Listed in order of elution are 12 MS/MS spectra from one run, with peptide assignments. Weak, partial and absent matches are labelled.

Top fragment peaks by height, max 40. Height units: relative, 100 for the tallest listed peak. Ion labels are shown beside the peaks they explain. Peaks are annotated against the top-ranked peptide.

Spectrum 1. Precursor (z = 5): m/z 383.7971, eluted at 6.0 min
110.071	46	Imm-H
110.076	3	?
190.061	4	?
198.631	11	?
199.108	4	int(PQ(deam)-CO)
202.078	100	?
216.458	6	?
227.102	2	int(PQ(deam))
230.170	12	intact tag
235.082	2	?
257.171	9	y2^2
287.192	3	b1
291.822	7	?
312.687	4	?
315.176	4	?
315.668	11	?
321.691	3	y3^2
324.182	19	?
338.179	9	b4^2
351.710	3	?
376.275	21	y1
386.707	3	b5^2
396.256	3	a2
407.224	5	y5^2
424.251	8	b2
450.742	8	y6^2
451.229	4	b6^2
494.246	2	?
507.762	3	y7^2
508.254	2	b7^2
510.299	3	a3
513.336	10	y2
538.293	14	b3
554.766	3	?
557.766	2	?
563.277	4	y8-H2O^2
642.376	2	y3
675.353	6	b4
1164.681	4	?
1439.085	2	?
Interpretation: (tmt)-GHNHPQ(deam)NSGNQ(deam)HK(tmt) [possible]; else (tmt)-GHNHPQNSGN(deam)Q(deam)HK(tmt) [unlikely]; else (tmt)-GHNHPQN(deam)SGNQ(deam)HK(tmt) [unlikely]
Too few site-determining ions to place the modification firmly.
Observed mass: 1913.949 Da

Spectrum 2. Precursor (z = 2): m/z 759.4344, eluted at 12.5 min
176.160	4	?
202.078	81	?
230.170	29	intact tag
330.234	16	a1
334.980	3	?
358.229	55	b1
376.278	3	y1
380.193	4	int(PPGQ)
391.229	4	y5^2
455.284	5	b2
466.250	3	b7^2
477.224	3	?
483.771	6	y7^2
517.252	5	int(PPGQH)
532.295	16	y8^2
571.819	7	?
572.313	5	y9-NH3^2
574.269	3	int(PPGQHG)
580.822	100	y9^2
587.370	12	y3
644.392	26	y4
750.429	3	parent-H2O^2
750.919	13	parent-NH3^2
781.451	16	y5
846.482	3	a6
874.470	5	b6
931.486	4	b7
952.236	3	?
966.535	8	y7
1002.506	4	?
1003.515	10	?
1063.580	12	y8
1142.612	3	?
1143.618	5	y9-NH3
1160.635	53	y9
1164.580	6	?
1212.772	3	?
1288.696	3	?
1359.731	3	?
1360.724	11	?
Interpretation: (tmt)-QPPGQHGPNK(tmt) [confident]
Theoretical neutral mass: 1516.8516 Da | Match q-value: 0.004 | Observed mass: 1516.854 Da

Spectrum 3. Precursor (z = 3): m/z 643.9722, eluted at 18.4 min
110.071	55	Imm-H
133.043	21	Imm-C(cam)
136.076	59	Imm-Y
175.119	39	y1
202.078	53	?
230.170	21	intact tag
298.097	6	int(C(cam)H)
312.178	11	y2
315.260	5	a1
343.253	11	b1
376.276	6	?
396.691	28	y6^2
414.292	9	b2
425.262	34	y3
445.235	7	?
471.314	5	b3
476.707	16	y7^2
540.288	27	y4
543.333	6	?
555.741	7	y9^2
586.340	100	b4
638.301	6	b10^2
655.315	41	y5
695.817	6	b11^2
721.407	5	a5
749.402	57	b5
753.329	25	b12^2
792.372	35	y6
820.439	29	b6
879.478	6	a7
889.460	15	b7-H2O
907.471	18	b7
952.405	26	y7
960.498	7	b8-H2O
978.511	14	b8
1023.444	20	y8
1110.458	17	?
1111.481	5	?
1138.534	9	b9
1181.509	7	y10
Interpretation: (tmt)-LAGDYASAC(cam)HDDIHR [confident]
Theoretical neutral mass: 1928.9002 Da | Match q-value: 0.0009 | Observed mass: 1928.895 Da

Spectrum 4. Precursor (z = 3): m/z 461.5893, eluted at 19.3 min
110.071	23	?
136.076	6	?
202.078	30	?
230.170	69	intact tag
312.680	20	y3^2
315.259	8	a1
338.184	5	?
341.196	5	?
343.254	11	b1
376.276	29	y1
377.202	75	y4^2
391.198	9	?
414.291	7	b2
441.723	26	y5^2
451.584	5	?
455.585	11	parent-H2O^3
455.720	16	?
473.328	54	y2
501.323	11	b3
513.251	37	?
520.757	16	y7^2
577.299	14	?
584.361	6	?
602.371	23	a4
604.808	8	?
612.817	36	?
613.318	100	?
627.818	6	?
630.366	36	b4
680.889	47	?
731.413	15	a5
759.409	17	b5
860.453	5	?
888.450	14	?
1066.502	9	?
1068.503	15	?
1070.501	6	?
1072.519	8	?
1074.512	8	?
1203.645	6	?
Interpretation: (tmt)-IASEEEPK(tmt) with a sodium ion in place of a proton (+21.982 Da) (unlocalised) [probable]
Observed mass: 1381.746 Da

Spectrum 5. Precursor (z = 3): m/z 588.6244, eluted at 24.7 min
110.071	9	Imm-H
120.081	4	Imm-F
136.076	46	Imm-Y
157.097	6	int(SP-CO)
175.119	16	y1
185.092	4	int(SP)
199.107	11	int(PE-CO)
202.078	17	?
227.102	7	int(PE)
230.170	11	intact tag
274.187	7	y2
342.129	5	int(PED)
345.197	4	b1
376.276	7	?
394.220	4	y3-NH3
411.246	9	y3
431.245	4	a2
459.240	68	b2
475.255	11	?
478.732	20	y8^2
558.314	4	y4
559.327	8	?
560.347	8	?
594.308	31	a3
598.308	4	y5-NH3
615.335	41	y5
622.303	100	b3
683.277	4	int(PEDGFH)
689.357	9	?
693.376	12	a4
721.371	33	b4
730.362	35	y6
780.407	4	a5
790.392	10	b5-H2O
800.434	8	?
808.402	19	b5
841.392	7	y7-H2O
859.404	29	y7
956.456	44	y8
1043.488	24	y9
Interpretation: (tmt)-N(deam)NYVSPEDGFHVR [probable]; else (tmt)-NN(deam)YVSPEDGFHVR [unlikely]
Too few site-determining ions to place the modification firmly.
Theoretical neutral mass: 1762.8478 Da | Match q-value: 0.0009 | Observed mass: 1762.851 Da

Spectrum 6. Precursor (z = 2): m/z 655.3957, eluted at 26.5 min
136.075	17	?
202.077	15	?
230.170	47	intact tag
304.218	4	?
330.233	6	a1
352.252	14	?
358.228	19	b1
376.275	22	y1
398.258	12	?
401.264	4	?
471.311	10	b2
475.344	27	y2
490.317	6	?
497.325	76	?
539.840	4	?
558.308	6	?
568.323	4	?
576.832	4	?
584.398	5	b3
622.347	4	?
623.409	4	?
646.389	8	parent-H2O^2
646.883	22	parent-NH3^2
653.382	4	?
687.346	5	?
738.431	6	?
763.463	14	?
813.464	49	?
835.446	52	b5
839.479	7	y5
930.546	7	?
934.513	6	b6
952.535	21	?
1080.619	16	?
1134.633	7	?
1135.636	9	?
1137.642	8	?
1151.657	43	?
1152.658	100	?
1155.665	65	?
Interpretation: (tmt)-QIINDVK(tmt) and a sodium ion in place of a proton (+21.982 Da), position not fixed by the fragments [probable]
Observed mass: 1308.777 Da

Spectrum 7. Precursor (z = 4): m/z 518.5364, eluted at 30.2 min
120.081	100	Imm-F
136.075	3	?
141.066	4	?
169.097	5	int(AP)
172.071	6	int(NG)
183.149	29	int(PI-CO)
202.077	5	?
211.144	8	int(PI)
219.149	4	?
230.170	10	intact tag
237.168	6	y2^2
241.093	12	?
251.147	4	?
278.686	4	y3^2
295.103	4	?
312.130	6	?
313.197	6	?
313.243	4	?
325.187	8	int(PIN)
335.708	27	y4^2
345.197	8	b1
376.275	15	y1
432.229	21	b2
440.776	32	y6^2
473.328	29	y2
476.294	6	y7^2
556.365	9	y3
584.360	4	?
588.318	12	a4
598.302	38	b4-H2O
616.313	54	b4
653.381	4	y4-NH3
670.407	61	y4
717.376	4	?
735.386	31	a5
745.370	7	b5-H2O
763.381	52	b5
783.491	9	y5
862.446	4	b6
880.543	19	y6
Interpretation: (tmt)-DSPSFVNGSAPINT(-h2o)PK(tmt) [probable]
Theoretical neutral mass: 2070.1151 Da | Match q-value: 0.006 | Observed mass: 2070.116 Da

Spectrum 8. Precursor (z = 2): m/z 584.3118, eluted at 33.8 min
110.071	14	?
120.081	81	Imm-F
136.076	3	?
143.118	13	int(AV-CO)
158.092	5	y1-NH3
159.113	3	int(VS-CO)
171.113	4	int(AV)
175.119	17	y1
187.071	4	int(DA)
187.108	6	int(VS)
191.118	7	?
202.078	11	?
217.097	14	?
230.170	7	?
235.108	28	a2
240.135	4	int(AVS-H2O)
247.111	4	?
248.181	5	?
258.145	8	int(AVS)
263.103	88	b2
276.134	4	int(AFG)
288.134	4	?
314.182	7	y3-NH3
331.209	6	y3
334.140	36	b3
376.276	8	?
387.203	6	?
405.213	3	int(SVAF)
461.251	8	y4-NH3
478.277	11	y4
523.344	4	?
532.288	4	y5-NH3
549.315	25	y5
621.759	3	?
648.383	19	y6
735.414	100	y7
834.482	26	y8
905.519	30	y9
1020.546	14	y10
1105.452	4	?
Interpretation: FDAVSVAFGVR [confident]
Theoretical neutral mass: 1166.6084 Da | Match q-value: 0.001 | Observed mass: 1166.609 Da

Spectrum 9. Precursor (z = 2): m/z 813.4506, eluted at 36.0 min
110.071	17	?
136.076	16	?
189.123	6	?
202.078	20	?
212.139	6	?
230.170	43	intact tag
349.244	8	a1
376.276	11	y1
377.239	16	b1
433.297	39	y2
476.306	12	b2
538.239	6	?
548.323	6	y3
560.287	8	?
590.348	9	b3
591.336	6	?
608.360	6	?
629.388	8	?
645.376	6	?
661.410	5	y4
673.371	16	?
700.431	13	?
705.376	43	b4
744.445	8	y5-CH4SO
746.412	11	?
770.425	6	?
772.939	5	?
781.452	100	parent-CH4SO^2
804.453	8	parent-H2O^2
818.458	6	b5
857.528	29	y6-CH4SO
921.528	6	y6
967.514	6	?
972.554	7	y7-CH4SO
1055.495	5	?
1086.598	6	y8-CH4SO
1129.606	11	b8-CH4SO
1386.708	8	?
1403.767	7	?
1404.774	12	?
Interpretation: (tmt)-FVNN(deam)LM(ox)LDGK(tmt) [probable]; else (tmt)-FVN(deam)NLM(ox)LDGK(tmt) [unlikely]
Too few site-determining ions to place the modification firmly.
Theoretical neutral mass: 1624.8900 Da | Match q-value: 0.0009 | Observed mass: 1624.887 Da

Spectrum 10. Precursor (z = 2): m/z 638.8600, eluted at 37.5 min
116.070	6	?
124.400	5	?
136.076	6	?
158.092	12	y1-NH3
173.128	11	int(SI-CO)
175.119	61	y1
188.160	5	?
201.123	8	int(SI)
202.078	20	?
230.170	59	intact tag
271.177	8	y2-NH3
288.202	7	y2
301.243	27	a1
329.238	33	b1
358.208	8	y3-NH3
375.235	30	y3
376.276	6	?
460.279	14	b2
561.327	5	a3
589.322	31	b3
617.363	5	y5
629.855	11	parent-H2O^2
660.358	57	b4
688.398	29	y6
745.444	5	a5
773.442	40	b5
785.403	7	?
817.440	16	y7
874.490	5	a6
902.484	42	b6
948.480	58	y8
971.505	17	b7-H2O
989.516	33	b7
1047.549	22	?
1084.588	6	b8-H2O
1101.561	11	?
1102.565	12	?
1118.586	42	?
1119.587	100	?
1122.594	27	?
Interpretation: (tmt)-VMEALESIR [confident]
Theoretical neutral mass: 1275.7060 Da | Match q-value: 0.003 | Observed mass: 1275.705 Da

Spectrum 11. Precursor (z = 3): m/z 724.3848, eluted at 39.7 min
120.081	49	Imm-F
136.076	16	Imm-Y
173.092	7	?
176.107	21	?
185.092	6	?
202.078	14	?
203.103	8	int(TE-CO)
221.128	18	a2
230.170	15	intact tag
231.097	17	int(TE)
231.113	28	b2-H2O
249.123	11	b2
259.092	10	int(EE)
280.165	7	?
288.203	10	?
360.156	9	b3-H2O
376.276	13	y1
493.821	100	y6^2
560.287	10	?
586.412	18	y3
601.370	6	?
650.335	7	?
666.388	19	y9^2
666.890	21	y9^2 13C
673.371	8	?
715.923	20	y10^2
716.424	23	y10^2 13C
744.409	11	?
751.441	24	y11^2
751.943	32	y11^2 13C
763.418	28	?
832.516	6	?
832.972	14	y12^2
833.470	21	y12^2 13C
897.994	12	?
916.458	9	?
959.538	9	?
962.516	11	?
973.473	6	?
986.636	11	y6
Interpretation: FTEEYAVMVDPFRPLK(tmt) [confident]
Theoretical neutral mass: 2170.1336 Da | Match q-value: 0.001 | Observed mass: 2170.133 Da

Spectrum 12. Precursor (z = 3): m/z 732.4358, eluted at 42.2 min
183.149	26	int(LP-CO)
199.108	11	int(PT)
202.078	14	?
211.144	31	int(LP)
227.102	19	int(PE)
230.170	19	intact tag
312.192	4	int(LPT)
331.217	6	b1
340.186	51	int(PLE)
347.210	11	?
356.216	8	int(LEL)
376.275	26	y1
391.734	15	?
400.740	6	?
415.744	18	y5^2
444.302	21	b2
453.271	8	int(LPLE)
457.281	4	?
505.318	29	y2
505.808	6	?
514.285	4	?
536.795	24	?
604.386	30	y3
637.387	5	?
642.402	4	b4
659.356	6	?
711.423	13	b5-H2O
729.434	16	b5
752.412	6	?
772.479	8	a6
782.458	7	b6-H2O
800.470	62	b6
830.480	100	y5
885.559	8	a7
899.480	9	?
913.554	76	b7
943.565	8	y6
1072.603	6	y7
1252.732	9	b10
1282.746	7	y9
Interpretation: (tmt)-TLPTSALPLELPEVEK(tmt) [confident]
Theoretical neutral mass: 2194.2866 Da | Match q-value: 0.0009 | Observed mass: 2194.286 Da

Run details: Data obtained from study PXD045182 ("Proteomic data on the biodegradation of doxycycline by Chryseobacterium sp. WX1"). Sample species: Chryseobacterium sp. P567. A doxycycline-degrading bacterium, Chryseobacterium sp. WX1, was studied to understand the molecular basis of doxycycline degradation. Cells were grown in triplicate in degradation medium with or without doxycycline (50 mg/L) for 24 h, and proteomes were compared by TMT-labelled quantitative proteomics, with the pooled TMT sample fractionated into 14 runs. The sample: strain: WX1; material: cells; time: 24 h; medium: doxycycline degradation medium. Digestion: trypsin. MS instrument: Orbitrap Exploris 480 | fragmentation: HCD.